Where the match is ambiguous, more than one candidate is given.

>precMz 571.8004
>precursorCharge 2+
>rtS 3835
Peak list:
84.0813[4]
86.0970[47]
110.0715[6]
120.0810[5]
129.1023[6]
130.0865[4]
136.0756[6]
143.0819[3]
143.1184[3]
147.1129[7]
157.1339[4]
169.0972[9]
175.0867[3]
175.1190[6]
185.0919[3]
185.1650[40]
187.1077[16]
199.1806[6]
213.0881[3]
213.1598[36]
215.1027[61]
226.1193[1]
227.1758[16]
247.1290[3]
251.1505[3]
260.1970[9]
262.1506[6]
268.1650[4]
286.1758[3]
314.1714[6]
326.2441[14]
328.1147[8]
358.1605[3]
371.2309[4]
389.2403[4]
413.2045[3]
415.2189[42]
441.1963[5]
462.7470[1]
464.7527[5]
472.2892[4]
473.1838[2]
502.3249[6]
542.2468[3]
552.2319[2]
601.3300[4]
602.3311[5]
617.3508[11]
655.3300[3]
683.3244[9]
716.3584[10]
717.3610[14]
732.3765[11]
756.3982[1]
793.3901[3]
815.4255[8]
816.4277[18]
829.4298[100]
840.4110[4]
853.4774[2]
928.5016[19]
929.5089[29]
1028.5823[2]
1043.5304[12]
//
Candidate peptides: {"VDVPDDLELK": "99%"}
Modified residues: none
Formula: C50H83N11O19
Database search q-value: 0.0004
Observed mass: 1141.586 Da
Order not fixed by the main ion series: none
Peak labels:
829.4298  y7
215.1027  b2
86.0970  imm. L/I
415.2189  y7^2
928.5016  y8
187.1077  a2
1043.5304  y9
732.3765  y6
617.3508  y5
683.3244  internal PDDLEL
260.1970  y2
328.1147  internal PDD
147.1129  y1
129.1023  y1-H2O
502.3249  y4
314.1714  b3
441.1963  internal PDDL
464.7527  y8^2
130.0865  y1-NH3
389.2403  y3
371.2309  y3-H2O
84.0813  imm. K-NH3
286.1758  a3
185.0919  internal PD-CO
358.1605  internal DLE
213.0881  internal PD
Likely co-fragmented peptide: IVIVDESPIR/2 at m/z 570.83, with y1 175.1190, b2 213.1598, b3 326.2441, y4 472.2892, y5 601.3300, y6 716.3584, y7 815.4255

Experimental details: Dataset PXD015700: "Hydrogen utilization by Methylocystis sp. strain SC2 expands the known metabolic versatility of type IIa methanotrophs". Sampled organism(s): Methylocystis hydrogenophila. Recorded for this sample: strain: SC2; material: cells. The proteins underwent trypsin digestion. For these measurements the instrument was Q Exactive.